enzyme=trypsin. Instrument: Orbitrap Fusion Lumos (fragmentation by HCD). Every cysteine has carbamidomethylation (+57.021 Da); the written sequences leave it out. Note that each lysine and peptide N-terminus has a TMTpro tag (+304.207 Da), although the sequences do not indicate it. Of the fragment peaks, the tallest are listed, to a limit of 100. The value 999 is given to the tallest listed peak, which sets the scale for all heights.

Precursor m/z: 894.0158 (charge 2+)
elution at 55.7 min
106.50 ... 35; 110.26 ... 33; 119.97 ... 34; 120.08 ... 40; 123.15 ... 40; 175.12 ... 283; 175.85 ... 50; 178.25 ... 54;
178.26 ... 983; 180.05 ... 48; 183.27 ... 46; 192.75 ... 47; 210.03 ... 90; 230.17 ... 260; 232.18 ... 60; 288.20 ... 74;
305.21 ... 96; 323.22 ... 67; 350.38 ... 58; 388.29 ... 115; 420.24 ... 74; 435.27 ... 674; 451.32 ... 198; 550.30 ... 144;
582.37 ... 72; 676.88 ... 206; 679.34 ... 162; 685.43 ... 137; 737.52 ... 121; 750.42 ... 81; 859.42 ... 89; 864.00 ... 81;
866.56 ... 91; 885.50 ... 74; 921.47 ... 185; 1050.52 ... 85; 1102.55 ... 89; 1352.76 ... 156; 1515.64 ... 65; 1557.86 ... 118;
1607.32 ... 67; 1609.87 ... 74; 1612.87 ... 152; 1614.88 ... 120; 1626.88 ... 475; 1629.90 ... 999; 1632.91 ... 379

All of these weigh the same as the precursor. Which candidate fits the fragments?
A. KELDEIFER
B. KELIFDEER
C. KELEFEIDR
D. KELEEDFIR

D (KELEEDFIR).

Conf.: very high
Identified fragments:
* 435.27 = y3+
* 175.12 = y1+
* 676.88 = b6++
* 921.47 = y7+
* 679.34 = y5+
* 1352.76 = b6+
* 550.30 = y4+
* 737.52 = b1+
* 305.21 = tag ion
* 866.56 = b2+
* 1050.52 = y8+
* 750.42 = b7++
* 885.50 = precursor-NH3++
* 288.20 = y2+
* 120.08 = imm(F)